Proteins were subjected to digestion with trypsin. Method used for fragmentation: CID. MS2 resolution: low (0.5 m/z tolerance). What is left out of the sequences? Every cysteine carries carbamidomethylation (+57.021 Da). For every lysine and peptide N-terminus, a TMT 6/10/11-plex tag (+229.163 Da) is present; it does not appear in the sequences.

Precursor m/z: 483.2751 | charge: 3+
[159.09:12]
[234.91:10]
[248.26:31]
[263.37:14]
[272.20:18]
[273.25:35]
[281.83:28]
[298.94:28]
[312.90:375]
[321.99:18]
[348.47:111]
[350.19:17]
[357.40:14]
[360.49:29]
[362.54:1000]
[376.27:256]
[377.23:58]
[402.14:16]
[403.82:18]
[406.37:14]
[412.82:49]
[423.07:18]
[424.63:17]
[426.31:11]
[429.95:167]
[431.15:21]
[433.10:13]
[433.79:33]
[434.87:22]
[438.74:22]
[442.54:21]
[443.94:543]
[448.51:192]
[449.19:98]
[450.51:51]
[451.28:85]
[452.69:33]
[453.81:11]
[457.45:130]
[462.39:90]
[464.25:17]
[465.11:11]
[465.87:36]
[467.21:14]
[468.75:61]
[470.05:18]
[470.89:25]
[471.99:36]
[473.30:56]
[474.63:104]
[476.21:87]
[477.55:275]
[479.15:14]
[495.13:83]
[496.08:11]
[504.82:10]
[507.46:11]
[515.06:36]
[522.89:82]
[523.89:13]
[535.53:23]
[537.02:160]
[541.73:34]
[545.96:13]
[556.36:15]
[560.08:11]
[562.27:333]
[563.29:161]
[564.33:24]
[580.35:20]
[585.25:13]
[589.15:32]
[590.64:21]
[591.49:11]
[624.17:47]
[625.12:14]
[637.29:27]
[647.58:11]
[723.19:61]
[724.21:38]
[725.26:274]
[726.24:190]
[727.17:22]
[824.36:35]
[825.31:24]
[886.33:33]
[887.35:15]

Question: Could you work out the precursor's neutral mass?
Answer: 1446.803 Da, which is the difference m/z − 1.00728 multiplied by 3.

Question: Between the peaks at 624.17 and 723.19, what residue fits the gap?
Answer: The spacing of 99.02 matches valine (V), whose residue mass is 99.07.

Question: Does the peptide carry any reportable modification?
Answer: No modifications to list.

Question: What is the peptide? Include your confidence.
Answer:
1. QHEVYWK [0.99]

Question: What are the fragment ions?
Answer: 362.54 -> b4++, 443.94 -> b5++, 312.90 -> b3++, 562.27 -> y2, 725.26 -> y3, 376.27 -> y1, 563.29 -> y2 iso1, 495.13 -> b2, 723.19 -> b4, 377.23 -> y1 iso1, 412.82 -> y4++, 624.17 -> b3, 824.36 -> y4, 886.33 -> b5, 887.35 -> b5 iso1, 625.12 -> b3 iso1, 496.08 -> b2 iso1

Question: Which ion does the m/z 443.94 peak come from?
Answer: The peak at m/z 443.94 comes from b5++, that is, the first 5 residues (QHEVY), charge 2+.

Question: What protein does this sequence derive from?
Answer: Semaphorin-4D (Sema4d, O09126), residues 82 to 88.

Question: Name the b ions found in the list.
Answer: b2, b3, b4 and b5.

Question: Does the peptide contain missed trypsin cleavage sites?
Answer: Count: 0.